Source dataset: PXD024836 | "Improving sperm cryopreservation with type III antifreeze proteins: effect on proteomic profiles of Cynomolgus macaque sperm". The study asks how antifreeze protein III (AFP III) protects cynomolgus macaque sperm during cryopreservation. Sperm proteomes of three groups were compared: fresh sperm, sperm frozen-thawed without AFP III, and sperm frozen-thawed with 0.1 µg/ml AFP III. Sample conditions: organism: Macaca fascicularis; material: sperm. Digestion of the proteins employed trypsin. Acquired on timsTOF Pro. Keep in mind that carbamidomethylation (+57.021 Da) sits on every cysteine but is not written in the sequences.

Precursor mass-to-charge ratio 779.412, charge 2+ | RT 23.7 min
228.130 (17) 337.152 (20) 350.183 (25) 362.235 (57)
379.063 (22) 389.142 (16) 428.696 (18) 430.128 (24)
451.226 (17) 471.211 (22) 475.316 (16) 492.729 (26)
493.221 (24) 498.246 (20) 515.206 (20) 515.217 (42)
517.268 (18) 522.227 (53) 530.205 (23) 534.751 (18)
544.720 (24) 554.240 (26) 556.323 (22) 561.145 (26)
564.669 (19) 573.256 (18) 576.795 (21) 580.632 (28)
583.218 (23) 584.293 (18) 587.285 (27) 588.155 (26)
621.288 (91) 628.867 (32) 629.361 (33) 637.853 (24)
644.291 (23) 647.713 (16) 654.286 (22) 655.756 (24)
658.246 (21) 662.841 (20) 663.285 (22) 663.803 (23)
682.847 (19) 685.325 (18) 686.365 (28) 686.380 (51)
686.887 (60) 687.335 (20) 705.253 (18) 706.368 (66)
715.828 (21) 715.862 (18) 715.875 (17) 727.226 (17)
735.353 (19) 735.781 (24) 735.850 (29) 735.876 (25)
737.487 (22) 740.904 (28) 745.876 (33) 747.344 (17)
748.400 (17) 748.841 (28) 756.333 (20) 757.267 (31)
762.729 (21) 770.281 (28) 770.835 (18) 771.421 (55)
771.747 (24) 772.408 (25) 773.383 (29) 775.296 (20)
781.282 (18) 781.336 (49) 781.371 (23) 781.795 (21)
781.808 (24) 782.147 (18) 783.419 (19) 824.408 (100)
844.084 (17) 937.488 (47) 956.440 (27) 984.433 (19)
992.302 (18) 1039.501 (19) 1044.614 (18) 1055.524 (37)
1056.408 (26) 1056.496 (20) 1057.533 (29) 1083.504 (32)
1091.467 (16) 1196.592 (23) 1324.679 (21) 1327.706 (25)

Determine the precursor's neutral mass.
From (m/z − 1.00728) × 2 we get 1556.809 Da.

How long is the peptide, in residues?
Residue count: 14.

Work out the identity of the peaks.
362.235 y3 +KSK, 475.316 y4 +I, 628.867 y11^2+, 686.380 y12^2+ +D, 515.217 b5, 428.696 b8^2+ +PFP, 984.433 b9 +Q, 492.729 b9^2+, 1083.504 b10 +V, 1196.592 b11 +I, 1324.679 b12 +K, 662.841 b12^2+, 706.368 b13^2+ +S, 956.440 a9, 686.887 y12^2+ M+1

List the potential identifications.
ADDGRPFPQVIKSK
Estimated confidence: 0.99